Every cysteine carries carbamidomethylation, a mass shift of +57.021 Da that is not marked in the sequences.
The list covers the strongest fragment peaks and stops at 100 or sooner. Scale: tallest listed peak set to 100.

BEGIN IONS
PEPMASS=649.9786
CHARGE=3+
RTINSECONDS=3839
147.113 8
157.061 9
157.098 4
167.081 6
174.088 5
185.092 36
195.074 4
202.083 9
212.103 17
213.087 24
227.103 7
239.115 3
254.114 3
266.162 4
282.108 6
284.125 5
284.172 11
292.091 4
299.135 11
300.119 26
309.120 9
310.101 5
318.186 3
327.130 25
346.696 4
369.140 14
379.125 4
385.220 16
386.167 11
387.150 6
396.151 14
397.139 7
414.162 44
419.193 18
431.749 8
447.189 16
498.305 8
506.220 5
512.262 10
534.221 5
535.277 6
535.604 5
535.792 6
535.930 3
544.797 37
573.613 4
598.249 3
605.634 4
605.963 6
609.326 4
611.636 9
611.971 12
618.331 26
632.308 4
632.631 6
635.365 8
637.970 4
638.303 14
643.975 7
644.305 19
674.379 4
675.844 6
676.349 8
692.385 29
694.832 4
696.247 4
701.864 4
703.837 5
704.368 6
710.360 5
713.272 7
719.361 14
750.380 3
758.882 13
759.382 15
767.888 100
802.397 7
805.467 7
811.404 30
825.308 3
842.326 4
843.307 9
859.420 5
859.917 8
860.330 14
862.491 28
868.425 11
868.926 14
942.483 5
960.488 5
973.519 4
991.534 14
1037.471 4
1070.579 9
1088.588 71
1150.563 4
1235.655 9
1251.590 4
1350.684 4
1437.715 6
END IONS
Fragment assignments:
| m/z | ion |
|---|---|
| 147.113 | y1 |
| 174.088 | internal NS-CO |
| 185.092 | a2 |
| 195.074 | b2-H2O |
| 202.083 | internal NS |
| 212.103 | internal PN |
| 213.087 | b2 |
| 227.103 | internal PE |
| 239.115 | internal TH |
| 266.162 | y2-H2O |
| 282.108 | internal PSD-H2O |
| 284.125 | internal PEG |
| 284.172 | y2 |
| 299.135 | a3 |
| 300.119 | internal PSD |
| 309.120 | b3-H2O |
| 310.101 | b3-NH3 |
| 318.186 | y5++ |
| 327.130 | b3 |
| 346.696 | y6++ |
| 385.220 | y3 |
| 386.167 | a4 |
| 387.150 | internal SPSD |
| 396.151 | b4-H2O |
| 397.139 | b4-NH3 |
| 414.162 | b4 |
| 431.749 | y8++ |
| 447.189 | internal PSDF |
| 498.305 | y4 |
| 535.792 | y10-H2O++ |
| 544.797 | y10++ |
| 598.249 | b6 |
| 609.326 | y11-H2O++ |
| 611.636 | y17+++ |
| 611.971 | y17+++ M+1 |
| 618.331 | y11++ |
| 635.365 | y5 |
| 643.975 | parent-H2O+++ |
| 644.305 | parent-NH3+++ |
| 674.379 | y6-H2O |
| 675.844 | y12++ |
| 676.349 | y12++ M+1 |
| 692.385 | y6 |
| 696.247 | b7-NH3 |
| 710.360 | y13-H2O++ |
| 713.272 | b7 |
| 719.361 | y13++ |
| 758.882 | y14-H2O++ |
| 759.382 | y14-H2O++ M+1 |
| 767.888 | y14++ |
| 802.397 | y15-H2O++ |
| 805.467 | y7 |
| 811.404 | y15++ |
| 842.326 | b8-H2O |
| 859.420 | y16-H2O++ |
| 859.917 | y16-NH3++ |
| 862.491 | y8 |
| 868.425 | y16++ |
| 868.926 | y16++ M+1 |
| 973.519 | y9-H2O |
| 991.534 | y9 |
| 1070.579 | y10-H2O |
| 1088.588 | y10 |
| 1235.655 | y11 |
| 1350.684 | y12 |
| 1437.715 | y13 |
Ranked matches:
  DPNSPSDFPEGLGHITHK	almost certain
PTMs: none
Cleavages seen: 17 of 17
Precursor neutral mass: 1946.914 Da

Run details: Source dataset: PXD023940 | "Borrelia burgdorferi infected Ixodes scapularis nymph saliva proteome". Conditions of this sample: organism: Ixodes scapularis; material: saliva. The peptides come from proteins digested with trypsin. The measurements were made on Q Exactive.